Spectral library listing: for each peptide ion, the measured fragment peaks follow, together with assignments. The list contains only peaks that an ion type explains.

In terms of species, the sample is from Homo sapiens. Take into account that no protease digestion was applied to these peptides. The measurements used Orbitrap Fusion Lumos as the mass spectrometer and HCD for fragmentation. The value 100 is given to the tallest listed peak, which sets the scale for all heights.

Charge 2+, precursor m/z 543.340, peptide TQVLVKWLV
118.086/7 y(1)
159.092/7 immonium W
202.119/7 a(2)
212.103/5 b(2)-H2O
213.160/9 y(2)-H2O
230.113/100 b(2)
231.170/6 y(2)
312.228/8 int(VLV)
329.182/28 b(3)
341.254/4 int(LVK)
417.251/5 y(3)
425.240/5 b(4)-NH3
428.265/9 int(KWL)
440.323/8 int(VLVK)
442.267/8 b(4)
527.334/20 y(4)-H2O
541.335/7 b(5)
545.345/23 y(4)
644.413/14 y(5)
757.497/18 y(6)
855.509/15 b(7)
856.572/25 y(7)
968.595/6 b(8)
Reliability: near certain

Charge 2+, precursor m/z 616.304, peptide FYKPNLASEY
120.081/71 immonium F
136.076/98 immonium Y
182.081/100 y(1)
189.087/28 int(SE-CO)
199.071/11 int(SE-H2O)
212.103/18 int(PN)
217.082/56 int(SE)
228.134/10 int(NL)
283.144/67 a(2)
293.113/68 y(2)-H2O
299.171/9 int(NLA)
311.139/14 b(2)
325.187/26 int(PNL)
396.224/36 int(PNLA)
398.157/9 y(3)
483.256/12 int(PNLAS)
612.299/11 int(PNLASE)
650.331/16 b(5)
763.414/36 b(6)
793.372/19 y(7)
834.456/35 b(7)
903.467/30 b(8)-H2O
1050.524/23 b(9)
Reliability: near certain

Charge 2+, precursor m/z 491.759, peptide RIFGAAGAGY
120.081/7 immonium F
129.066/4 int(GA)
136.076/44 immonium Y
182.081/90 y(1)
186.087/3 int(GAG)
221.092/3 y(2)-H2O
239.102/90 y(2)
257.124/3 int(GAAG)
270.192/3 b(2)
308.682/12 b(6)++
310.139/4 y(3)
337.192/10 b(7)++
349.150/7 y(4)-H2O
367.160/3 y(4)
474.277/6 b(4)
482.753/25 precursor-H2O++
517.325/9 a(5)
545.319/30 b(5)
588.361/16 a(6)
616.357/22 b(6)
645.383/8 a(7)
673.378/100 b(7)
716.420/82 a(8)
744.415/94 b(8)
773.442/26 a(9)
801.437/99 b(9)
Reliability: near certain

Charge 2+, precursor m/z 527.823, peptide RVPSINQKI
132.102/7 y(1)
228.134/7 int(IN)
228.182/7 a(2)
239.150/11 b(2)-NH3
243.109/6 int(NQ)
256.177/29 b(2)
260.197/23 y(2)
334.198/8 b(6)++
371.228/5 y(3)-NH3
440.262/23 b(4)
453.761/14 b(8)-NH3++
518.818/13 precursor-H2O++
519.311/52 precursor-NH3++
525.350/23 a(5)
553.346/42 b(5)
639.394/7 a(6)
667.389/64 b(6)
767.453/33 a(7)
778.422/9 b(7)-NH3
795.448/100 b(7)
799.471/8 y(7)
923.543/8 b(8)
Reliability: near certain